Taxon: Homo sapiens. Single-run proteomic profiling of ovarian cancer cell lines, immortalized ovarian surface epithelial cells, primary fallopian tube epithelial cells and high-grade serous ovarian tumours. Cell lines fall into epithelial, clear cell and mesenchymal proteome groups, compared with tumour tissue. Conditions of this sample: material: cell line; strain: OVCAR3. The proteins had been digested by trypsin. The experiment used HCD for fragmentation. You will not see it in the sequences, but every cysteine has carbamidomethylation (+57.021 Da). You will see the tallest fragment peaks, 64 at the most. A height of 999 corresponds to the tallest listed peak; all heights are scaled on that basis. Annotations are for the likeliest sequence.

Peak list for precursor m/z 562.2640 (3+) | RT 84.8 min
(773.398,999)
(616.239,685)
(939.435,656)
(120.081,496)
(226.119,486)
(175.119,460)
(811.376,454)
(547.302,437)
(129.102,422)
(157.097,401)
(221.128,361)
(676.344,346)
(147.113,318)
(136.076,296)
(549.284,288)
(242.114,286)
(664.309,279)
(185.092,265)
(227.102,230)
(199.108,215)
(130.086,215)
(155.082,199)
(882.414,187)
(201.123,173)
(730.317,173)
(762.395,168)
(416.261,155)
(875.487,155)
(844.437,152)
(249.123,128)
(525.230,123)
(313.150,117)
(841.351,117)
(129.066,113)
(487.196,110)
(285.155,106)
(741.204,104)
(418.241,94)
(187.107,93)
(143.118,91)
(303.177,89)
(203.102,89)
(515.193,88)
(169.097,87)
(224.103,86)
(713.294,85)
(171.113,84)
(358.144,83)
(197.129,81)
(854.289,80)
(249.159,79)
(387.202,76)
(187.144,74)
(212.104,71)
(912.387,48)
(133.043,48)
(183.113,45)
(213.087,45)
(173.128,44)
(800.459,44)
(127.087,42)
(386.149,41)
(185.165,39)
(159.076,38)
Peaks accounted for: y1 at 175.119; y2 at 303.177; y3 at 416.261; y4 at 547.302; y5 at 676.344; y6 at 773.398; y6++ at 387.202; y7 at 844.437; b2 at 199.108; b4 at 487.196; b5 at 616.239; b6 at 713.294; b7 at 841.351; b8 at 912.387; a2 at 171.113; int. PEM at 358.144; int. PQC at 386.149; int. PQCE at 515.193; C(cam) immonium at 133.043
Call: TPQCEPQAPEMLQR 99%
Modifications: only the fixed ones; Molecular formula: C69H113N21O24S2; Precursor mass error: -0.4 ppm; Intensity explained: 34%; Protein's organism: Homo sapiens; Precursor neutral mass: 1683.770 Da